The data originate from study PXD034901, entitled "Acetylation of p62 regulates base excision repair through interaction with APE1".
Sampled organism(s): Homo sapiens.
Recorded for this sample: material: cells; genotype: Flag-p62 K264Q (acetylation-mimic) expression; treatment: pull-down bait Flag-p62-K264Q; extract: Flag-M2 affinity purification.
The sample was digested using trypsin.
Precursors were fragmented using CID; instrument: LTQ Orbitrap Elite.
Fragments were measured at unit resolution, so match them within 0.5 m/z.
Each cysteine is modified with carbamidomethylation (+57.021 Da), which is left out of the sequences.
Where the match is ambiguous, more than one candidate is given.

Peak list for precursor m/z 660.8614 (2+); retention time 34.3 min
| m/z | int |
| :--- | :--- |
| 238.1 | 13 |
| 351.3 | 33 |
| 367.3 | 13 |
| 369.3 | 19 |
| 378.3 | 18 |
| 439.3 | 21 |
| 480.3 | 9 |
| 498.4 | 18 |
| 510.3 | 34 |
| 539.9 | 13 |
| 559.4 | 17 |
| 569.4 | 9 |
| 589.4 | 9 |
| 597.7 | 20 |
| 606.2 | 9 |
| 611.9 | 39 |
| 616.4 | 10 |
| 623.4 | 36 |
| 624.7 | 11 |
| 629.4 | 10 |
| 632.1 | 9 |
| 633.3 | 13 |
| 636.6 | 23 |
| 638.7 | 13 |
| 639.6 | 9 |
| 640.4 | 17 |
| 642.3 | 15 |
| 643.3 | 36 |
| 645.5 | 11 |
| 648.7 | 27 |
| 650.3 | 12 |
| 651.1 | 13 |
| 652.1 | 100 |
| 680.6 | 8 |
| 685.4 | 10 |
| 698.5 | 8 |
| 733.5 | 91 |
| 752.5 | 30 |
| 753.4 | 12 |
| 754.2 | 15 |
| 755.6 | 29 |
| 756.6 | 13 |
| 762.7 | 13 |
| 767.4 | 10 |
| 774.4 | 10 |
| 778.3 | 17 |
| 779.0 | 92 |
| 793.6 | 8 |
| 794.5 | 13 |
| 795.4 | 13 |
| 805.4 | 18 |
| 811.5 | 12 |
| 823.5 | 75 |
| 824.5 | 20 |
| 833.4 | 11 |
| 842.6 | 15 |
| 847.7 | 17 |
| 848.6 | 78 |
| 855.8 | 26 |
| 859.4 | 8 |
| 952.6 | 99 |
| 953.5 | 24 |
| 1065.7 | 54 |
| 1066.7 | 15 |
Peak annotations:
439.3,y3 +TYR
510.3,y4 +A
623.4,y5 +I
752.5,y6 +E
823.5,y7 +A
952.6,y8 +E
1065.7,y9 +L
369.3,b3 +[Formyl]-VKL
498.4,b4 +E
569.4,b5 +A
698.5,b6 +E
811.5,b7 +I
238.1,b2-H2O
351.3,b3-H2O
480.3,b4-H2O
793.6,b7-H2O
794.5,b7-NH3
652.1,precursor-H2O++
753.4,y6 M+1
824.5,y7 M+1
953.5,y8 M+1
1066.7,y9 M+1
Leading candidate: [Formyl]-VKLEAEIATYR
Confidence: very likely
Modified residues: formylation on the N-terminus; Elemental formula: C59H97N15O19; Calculated mass: 1319.7085 Da; Error: -0.2 ppm; Intensity explained: 43%; Backbone bonds with an ion: 7 of 10; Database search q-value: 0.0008; Taxon: Homo sapiens; Observed mass: 1319.708 Da; Order not fixed by the main ion series: V1-K2, T9-R11